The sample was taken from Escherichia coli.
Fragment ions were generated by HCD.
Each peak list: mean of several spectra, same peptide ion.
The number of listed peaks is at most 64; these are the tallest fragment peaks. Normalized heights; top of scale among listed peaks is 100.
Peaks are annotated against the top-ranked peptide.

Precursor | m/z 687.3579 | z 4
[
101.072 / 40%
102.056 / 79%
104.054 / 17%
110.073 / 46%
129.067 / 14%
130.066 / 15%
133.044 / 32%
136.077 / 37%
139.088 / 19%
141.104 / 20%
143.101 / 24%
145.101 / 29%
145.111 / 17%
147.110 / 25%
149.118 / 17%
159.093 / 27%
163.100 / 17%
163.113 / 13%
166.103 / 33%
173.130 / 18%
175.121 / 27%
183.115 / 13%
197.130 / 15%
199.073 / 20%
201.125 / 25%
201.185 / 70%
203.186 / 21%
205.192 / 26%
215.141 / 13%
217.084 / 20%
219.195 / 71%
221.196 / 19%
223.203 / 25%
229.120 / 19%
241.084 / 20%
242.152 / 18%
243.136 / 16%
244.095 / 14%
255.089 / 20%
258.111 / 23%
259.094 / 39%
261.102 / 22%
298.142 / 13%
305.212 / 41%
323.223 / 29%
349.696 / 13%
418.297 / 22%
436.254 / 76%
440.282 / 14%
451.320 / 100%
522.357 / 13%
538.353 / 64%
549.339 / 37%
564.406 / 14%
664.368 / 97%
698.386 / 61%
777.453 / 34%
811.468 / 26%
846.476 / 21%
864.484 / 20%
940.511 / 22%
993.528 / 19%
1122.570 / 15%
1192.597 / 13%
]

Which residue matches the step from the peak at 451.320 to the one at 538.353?
Peak-to-peak difference 87.033; matches serine (S), residue mass 87.032.

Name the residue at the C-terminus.
K (lysine).

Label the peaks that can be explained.
101.072 [immonium Q]; 102.056 [immonium E]; 104.054 [immonium M]; 133.044 [immonium C(cam)]; 305.212 [cleaved tag]; 349.696 [y3^2]; 436.254 [b1]; 451.320 [y1]; 538.353 [y2]; 549.339 [b2]; 664.368 [b3]; 698.386 [y3]; 777.453 [b4]; 811.468 [y4]; 846.476 [b5-H2O]; 864.484 [b5]; 940.511 [y5]; 993.528 [b6]; 1122.570 [b7]

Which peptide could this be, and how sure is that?
#1 [iTRAQ8plex]-MIDLSEESLQENIEIC[Carbamidomethyl]SK[iTRAQ8plex]: 99%